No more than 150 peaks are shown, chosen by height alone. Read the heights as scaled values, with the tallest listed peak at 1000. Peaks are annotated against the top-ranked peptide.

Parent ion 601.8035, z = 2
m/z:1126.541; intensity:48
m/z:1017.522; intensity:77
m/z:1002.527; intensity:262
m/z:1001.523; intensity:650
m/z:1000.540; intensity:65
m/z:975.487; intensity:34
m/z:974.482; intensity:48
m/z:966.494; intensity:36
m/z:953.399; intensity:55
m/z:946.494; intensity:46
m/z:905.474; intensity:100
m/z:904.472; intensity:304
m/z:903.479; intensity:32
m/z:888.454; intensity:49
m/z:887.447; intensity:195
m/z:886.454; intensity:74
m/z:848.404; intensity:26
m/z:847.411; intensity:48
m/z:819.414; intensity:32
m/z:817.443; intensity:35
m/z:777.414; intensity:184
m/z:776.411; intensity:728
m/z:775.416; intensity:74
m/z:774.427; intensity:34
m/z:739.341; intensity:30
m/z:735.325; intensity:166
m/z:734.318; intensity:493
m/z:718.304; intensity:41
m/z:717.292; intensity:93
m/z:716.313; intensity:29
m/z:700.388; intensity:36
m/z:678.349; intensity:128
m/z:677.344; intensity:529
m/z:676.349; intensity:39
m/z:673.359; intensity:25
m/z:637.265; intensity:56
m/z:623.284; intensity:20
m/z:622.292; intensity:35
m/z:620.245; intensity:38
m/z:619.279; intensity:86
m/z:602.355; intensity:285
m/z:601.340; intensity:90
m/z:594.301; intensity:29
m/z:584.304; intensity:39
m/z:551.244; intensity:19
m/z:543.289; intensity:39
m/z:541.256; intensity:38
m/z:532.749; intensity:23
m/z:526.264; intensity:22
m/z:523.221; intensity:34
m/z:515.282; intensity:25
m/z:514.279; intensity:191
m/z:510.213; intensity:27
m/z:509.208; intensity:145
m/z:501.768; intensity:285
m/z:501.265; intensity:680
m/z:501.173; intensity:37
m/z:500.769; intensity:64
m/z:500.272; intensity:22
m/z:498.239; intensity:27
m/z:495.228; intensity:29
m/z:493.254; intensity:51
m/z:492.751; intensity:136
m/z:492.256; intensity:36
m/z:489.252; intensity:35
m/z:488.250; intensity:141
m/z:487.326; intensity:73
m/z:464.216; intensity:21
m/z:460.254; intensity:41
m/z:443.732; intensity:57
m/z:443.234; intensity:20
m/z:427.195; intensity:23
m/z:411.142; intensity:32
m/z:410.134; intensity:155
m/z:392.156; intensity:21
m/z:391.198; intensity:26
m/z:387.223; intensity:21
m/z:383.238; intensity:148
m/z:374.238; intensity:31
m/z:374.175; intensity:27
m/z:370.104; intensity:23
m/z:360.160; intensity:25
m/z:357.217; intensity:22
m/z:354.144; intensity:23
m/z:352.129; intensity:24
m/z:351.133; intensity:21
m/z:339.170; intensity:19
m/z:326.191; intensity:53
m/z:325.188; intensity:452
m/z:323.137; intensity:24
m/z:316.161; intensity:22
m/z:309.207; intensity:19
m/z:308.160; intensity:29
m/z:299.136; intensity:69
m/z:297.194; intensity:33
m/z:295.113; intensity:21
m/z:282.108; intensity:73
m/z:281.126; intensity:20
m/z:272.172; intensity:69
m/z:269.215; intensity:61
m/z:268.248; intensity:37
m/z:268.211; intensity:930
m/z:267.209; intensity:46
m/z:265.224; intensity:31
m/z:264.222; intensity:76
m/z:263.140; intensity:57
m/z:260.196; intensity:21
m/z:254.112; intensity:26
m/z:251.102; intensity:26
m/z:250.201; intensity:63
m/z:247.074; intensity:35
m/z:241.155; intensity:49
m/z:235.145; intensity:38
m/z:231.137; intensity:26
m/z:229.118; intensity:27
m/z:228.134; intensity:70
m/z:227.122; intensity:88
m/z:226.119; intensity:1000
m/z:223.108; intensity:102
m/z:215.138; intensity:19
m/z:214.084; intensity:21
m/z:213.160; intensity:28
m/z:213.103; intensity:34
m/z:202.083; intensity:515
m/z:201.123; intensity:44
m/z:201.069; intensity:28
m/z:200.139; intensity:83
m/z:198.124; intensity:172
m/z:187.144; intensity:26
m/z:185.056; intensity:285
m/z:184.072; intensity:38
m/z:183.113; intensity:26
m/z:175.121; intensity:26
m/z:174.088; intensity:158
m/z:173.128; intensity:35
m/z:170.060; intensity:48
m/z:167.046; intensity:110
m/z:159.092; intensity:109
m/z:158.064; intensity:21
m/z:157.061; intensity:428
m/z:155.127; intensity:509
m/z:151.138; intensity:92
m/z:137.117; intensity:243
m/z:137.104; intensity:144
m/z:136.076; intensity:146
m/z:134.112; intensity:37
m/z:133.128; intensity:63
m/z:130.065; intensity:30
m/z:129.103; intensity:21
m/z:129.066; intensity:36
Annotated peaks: 155.13: y1 +K[Label:13C(6)15N(2)] | 268.21: y2 +I | 383.24: y3 +D | 514.28: y4 +M | 677.34: y5 +Y | 776.41: y6 +V | 904.47: y7 +Q | 1001.52: y8 +P | 501.27: y8^2 | 202.08: b2 +SN | 299.14: b3 +P | 427.20: b4 +Q | 526.26: b5 +V | 137.12: y1-18 | 250.20: y2-18 | 886.45: y7-18 | 887.45: y7-17 | 443.73: y7-18^2 | 492.26: y8-18^2 | 492.75: y8-17^2 | 184.07: b2-18 | 185.06: b2-17 | 281.13: b3-18 | 282.11: b3-17 | 174.09: a2 | 198.12: int PQ-28 | 200.14: int QV-28 | 201.12: int DI-28 | 226.12: int PQ | 228.13: int QV | 229.12: int DI | 235.15: int VY-28 | 247.07: int MD | 263.14: int VY | 295.11: int YM | 325.19: int PQV | 360.16: int MDI | 391.20: int QVY | 488.25: int PQVY | 509.21: int VYMD | 523.22: int YMDI | 734.32: int PQVYMD | 136.08: immonium Y | 227.12: int PQ isotope | 269.22: y2 isotope | 326.19: int PQV isotope | 489.25: int PQVY isotope | 493.25: y8-17^2 isotope | 501.77: y8^2 isotope | 510.21: int VYMD isotope | 515.28: y4 isotope | 678.35: y5 isotope | 735.33: int PQVYMD isotope | 777.41: y6 isotope | 888.45: y7-17 isotope | 905.47: y7 isotope | 1002.53: y8 isotope
Leading candidate: SNPQVYMDIK[Label:13C(6)15N(2)] (prob. 99%)
Formula: C46[13C]6H83N11[15N]2O17S | Cleavages seen: 8 of 9 | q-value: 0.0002 | From protein: Peptidyl-prolyl cis-trans isomerase E (PPIE, Q9UNP9) | Position in protein: 138-147 | Taxon: Homo sapiens

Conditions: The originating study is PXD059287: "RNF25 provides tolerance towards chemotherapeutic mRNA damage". Source species: Homo sapiens. Recorded for this sample: strain: HAP1; material: cells; dose: 5 µM; time: 4 hours; extract: diGly (ubiquitin remnant) peptide enrichment. The protein sample was treated with trypsin for digestion. Recorded with HCD fragmentation (instrument: Q Exactive Plus).